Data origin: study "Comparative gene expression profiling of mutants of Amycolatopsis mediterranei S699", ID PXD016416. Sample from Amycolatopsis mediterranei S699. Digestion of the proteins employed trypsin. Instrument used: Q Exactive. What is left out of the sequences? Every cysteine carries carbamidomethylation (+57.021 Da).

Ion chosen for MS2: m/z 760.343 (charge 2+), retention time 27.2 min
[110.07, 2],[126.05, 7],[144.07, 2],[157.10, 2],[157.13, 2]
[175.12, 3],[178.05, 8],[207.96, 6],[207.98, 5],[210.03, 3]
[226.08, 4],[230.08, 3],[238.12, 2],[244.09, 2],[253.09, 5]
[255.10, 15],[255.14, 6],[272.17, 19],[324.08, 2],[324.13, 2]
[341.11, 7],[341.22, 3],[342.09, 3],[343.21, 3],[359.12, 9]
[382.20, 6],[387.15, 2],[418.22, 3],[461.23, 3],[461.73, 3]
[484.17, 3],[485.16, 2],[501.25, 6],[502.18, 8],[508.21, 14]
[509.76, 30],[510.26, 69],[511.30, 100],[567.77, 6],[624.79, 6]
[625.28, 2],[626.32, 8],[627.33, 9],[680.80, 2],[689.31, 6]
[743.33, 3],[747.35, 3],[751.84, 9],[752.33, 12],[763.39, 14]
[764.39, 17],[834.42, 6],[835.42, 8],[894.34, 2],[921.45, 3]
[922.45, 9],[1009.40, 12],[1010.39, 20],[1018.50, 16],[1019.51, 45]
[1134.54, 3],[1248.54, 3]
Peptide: [+42.0106]-TENDPSAHDPAAPR - confident
PTMs: acetylation on the N-terminus; Intensity explained: 54%; Bond coverage: 11 of 13; Source protein: Serine protease PepD (RAM_42775, A0A9R0P622); Position in protein: 2-15; Taxon: Amycolatopsis mediterranei; Measured neutral mass: 1518.671 Da; Residues whose order the peaks leave open: E2-N3, P10-A11
Fragment annotation: imm. H (110.07), b1 (144.07), y1 (175.12), internal-EN-H2O (226.08), internal-ND (230.08), internal-EN (244.09), internal-HD (253.09), b2-H2O (255.10), y2-NH3 (255.14), y2 (272.17), internal-AHD (324.13), internal-END-H2O (341.11), y3 (343.21), internal-END (359.12), y7^2+ (382.20), b3 (387.15), y9^2+ (461.23), y9^2+ isotope (461.73), b4-H2O (484.17), b4 (502.18), internal-PSAHD (508.21), y10^2+ (509.76), y5 (511.30), y6 (626.32), prec-NH3^2+ (751.84), prec-NH3^2+ isotope (752.33), y7 (763.39), y8 (834.42), y9 (921.45), y10 (1018.50)